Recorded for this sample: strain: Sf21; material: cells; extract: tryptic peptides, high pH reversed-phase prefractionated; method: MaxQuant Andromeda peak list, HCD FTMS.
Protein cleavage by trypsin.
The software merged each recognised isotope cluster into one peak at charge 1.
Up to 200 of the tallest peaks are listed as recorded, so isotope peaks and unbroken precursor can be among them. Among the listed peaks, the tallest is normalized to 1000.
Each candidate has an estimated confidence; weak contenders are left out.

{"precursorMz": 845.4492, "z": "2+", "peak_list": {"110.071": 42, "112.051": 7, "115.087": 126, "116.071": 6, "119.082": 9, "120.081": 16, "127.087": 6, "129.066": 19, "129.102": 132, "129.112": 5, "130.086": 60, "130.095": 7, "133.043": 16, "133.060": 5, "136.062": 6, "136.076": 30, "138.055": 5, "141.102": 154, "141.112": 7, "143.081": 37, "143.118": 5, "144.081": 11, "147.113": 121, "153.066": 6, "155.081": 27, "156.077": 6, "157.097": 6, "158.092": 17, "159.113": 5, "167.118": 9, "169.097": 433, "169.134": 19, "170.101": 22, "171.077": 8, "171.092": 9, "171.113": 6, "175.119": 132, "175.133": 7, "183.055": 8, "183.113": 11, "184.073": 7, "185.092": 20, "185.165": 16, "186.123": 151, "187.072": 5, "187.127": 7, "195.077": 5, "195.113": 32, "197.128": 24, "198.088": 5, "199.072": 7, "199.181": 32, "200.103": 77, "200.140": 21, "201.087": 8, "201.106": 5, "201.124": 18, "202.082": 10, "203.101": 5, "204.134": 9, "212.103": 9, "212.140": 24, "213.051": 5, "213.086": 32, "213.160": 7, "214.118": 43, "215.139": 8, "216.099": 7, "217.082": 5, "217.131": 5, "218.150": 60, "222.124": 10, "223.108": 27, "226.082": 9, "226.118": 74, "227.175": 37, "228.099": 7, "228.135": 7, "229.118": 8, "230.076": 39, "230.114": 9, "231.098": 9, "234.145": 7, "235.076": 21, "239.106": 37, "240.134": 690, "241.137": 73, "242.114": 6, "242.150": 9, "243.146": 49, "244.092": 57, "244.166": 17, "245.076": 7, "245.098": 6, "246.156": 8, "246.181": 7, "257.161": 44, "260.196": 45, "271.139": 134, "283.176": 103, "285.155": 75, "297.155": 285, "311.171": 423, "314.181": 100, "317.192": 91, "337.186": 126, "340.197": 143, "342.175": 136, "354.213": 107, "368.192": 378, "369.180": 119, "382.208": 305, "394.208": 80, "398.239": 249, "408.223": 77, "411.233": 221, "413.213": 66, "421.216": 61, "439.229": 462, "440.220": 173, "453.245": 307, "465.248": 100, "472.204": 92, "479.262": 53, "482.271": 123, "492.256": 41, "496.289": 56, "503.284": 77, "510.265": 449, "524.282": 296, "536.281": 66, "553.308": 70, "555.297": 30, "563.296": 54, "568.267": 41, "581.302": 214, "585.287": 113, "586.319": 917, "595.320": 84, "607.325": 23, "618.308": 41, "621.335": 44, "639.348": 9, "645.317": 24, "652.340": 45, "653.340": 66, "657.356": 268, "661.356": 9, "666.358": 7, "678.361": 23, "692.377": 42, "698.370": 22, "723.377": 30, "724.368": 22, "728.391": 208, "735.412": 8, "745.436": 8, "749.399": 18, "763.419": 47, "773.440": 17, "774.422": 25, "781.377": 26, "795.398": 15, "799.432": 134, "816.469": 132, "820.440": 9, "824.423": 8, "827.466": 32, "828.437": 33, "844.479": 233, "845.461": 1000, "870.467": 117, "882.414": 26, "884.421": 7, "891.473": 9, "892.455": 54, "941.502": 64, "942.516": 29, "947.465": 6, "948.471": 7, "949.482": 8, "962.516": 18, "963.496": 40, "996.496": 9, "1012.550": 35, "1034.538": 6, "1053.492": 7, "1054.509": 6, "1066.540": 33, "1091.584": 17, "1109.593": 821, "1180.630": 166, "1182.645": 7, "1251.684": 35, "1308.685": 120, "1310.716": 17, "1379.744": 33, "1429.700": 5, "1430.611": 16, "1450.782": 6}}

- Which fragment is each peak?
  y_1 = 147.11 | y_2 = 218.15 | y_6 = 586.32 | y_7 = 657.36 | y_8 = 728.39 | y_9 = 799.43 | y_10 = 870.47 | y_11 = 941.50 | y_12 = 1012.55 | y_13 = 1109.59 | y_13++ = 555.30 | y_14 = 1180.63 | y_16 = 1308.69 | b_2 = 143.08 | b_3 = 240.13 | b_4 = 311.17 | b_5 = 382.21 | b_6 = 439.23 | b_7 = 510.27 | b_8 = 581.30 | b_9 = 678.36 | b_10 = 749.40 | b_12 = 891.47 | y_1-H2O = 129.10 | y_1-NH3 = 130.09 | y_2-H2O = 200.14 | y_2-NH3 = 201.12 | y_7-H2O = 639.35 | y_13-H2O = 1091.58 | b_3-H2O = 222.12 | b_6-H2O = 421.22 | b_7-H2O = 492.26 | b_8-H2O = 563.30 | a_2 = 115.09 | a_3 = 212.14 | a_4 = 283.18 | a_5 = 354.21 | a_6 = 411.23 | a_7 = 482.27 | a_8 = 553.31 | internal AG = 129.07 | internal AP-CO = 141.10 | internal AP = 169.10 | internal AAG = 200.10 | internal AE = 201.09 | internal AAA = 214.12 | internal AAGA = 271.14 | internal AAAA = 285.16 | internal PAAG = 297.16 | internal PAAGA = 368.19 | internal PAAAAA = 453.25 | internal AP isotope = 170.10 | internal AAG isotope = 201.11 | b_3 isotope = 241.14

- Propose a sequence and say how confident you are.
  1. AAPAAGAAPAAAAAAPAAEAK (confidence 0.99)

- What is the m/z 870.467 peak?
  m/z 870.467 corresponds to y_10, i.e. the last 10 residues (AAAAPAAEAK), charge 1+.

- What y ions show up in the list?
  y1, y2, y6, y7, y8, y9, y10, y11, y12, y13, y14 and y16.